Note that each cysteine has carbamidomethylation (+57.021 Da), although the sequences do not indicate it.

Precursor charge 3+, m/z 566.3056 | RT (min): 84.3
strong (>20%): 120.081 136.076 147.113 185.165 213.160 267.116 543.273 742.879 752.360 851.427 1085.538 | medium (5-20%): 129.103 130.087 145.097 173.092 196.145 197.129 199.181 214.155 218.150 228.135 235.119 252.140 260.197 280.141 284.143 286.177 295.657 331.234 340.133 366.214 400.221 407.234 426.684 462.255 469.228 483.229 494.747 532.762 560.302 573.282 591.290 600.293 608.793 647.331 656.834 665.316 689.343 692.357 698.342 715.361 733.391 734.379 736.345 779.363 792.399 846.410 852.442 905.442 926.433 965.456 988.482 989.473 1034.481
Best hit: LVTALNPHVGYENAAK 0.99
Calculated monoisotopic mass: 1695.8944 Da
Share of listed intensity explained: 59%
Neutral mass: 1695.895 Da
Cleavage: one end was not made by the enzyme
Stretches of unproven order: L1-V2, G10-N13
Ion assignments: 129.103 y1-H2O | 130.087 y1-NH3 | 136.076 imm Y | 145.097 y3²⁺ | 147.113 y1 | 173.092 int TA | 185.165 a2 | 213.160 b2 | 218.150 y2 | 228.135 int LN | 235.119 int PH | 286.177 int TAL | 400.221 int TALN | 494.747 y9²⁺ | 543.273 y10²⁺ | 560.302 p-H2O³⁺ | 591.290 y11-H2O²⁺ | 600.293 y11²⁺ | 656.834 y12²⁺ | 692.357 y13²⁺ | 742.879 y14²⁺ | 752.360 y7 | 851.427 y8 | 988.482 y9 | 1085.538 y10

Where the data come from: The sample: organism: Helicobacter pylori. Peptides were produced with trypsin as the protease.